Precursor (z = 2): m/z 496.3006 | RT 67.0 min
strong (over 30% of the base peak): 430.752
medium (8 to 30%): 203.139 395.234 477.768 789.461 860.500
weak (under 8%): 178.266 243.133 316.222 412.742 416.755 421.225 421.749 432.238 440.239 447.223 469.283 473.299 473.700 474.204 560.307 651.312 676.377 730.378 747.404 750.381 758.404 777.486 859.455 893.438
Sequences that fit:
#1 RATSFLLAL	90%
Modifications: none
Monoisotopic mass: 990.5862 Da
Intensity explained: 72%
Backbone bonds with an ion: 3 of 8
Protein: Dolichyl-diphosphooligosaccharide--protein glycosyltransferase subunit 1 (RPN1, P04843)
Taxon: Homo sapiens
Fragment matches:
* 203.139 = y2
* 316.222 = y3
* 676.377 = b6
* 789.461 = b7
* 395.234 = b7++
* 860.500 = b8
* 430.752 = b8++
* 421.749 = b8-H2O++

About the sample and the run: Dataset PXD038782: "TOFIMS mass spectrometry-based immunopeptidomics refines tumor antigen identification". Sample: Homo sapiens. The sample: extract: HLA ligand immunoaffinity purification; method: Orbitrap Fusion Lumos DDA. The peptides under study were measured in the absence of a protease digestion step. The experiment used CID for fragmentation.